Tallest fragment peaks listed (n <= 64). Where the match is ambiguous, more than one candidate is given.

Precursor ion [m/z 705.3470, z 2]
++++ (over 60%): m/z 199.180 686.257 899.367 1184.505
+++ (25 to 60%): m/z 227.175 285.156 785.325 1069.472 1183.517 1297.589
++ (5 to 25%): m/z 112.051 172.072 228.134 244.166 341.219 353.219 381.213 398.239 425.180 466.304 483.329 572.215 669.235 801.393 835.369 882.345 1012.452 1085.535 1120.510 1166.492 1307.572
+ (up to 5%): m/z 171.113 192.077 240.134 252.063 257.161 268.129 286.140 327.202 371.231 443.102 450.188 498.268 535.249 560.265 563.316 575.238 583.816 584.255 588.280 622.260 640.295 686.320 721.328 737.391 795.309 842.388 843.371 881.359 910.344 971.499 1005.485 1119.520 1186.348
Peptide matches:
1. LLNGLNVNM(ox)T(ph)PK (confidence 99%)
Chemical formula: C57H101N16O21PS
Calculated mass: 1408.6786 Da
Explained intensity: 77%
Bond coverage: 9 of 11
Organism: Exaiptasia diaphana
Peak labels:
* 899.367 = y7
* 199.180 = a2
* 686.257 = y5
* 1069.472 = y9
* 1183.517 = y10
* 785.325 = y6
* 227.175 = b2
* 285.156 = internal LNG
* 1012.452 = y8
* 1166.492 = y10-NH3
* 244.166 = y2
* 398.239 = b4
* 835.369 = y7-CH4SO
* 882.345 = y7-NH3
* 172.072 = internal NG
* 801.393 = y7-H3PO4
* 1085.535 = y10-H3PO4
* 669.235 = y5-NH3
* 228.134 = internal LN
* 572.215 = y4
* 341.219 = b3
* 425.180 = y3
* 381.213 = b4-NH3
* 622.260 = y5-CH4SO
* 327.202 = y3-H3PO4
* 1119.520 = y10-CH4SO
* 640.295 = y11-NH3²⁺
* 171.113 = internal GL
* 721.328 = y6-CH4SO
* 443.102 = internal NM(ox)T(ph)
* 588.280 = y5-H3PO4
* 881.359 = y7-H2O
* 971.499 = y9-H3PO4
* 450.188 = y7²⁺

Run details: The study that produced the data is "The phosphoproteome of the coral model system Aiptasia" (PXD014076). The sample analysed here came from Exaiptasia diaphana. Recorded for this sample: material: whole anemones; extract: TiO2 phosphopeptide enrichment after high pH fractionation. Cleaved with trypsin. Charge deconvolution was applied to those fragments whose charge was readable.